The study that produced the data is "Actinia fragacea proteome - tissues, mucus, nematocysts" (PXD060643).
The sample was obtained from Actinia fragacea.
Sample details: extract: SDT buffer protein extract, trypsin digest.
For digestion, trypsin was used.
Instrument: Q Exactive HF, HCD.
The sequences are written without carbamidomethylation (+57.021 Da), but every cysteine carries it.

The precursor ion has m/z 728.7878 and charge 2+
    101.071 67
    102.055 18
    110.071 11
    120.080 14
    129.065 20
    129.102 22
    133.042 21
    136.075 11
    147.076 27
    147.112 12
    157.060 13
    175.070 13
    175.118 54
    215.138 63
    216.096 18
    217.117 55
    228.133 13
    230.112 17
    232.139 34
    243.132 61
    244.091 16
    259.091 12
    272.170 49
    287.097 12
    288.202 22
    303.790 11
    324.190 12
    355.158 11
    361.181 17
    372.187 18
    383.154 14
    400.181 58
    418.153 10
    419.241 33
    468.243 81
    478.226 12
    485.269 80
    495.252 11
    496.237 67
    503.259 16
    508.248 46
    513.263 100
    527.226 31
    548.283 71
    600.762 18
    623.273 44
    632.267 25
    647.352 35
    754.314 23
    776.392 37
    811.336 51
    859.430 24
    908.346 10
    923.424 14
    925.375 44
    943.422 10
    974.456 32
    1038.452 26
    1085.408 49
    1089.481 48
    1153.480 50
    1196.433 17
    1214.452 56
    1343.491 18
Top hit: IEECNGMDFEGR [probable]
Elemental formula: C58H89N17O23S2
Monoisotopic mass: 1455.5759 Da
Error: -10.2 ppm
Intensity explained: 32%
Bond coverage: 11 of 11
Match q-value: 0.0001
Termini: one end was not made by the enzyme
Ions assigned: y1 175.118, y2 232.139, y3 361.181, y4 508.248, y5 623.273, y6 754.314, y7 811.336, y8 925.375, y9 1085.408, y10 1214.452, y11 1343.491, b2 243.132, y8-17 908.346, y10-18 1196.433, a2 215.138, imm E 102.055, imm F 120.080, imm C(cam) 133.042